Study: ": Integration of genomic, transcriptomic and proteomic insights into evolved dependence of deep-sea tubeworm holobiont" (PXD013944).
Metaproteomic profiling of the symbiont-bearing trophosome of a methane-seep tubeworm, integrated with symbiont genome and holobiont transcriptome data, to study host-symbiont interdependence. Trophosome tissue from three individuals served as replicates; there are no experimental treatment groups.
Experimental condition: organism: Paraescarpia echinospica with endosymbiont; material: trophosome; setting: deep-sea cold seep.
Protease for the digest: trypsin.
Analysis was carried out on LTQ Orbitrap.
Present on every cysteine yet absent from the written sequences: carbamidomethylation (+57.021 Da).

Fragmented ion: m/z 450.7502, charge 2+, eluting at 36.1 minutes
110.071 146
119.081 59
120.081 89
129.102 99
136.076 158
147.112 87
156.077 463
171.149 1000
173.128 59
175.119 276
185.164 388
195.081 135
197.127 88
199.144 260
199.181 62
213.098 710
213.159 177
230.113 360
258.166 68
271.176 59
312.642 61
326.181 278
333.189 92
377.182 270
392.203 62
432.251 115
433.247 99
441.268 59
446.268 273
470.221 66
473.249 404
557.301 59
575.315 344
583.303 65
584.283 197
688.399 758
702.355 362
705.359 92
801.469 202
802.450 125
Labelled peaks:
immonium H: 110.071
immonium F: 120.081
y1: 156.077
a2: 171.149
b2: 199.144
y2: 213.098
int. TQ: 230.113
y3: 326.181
int. TQF: 377.182
y4: 473.249
b5-18: 557.301
b5: 575.315
y5-17: 584.283
b6: 688.399
y6: 702.355
Call: VVTQFLGH
Reliability: secure
Formula: C42H65N11O11
Calculated mass: 899.4865 Da
Precursor error: -0.7 ppm
Backbone bonds with an ion: 5 of 7
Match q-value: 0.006
Observed mass: 899.486 Da
Termini: one end was not made by the enzyme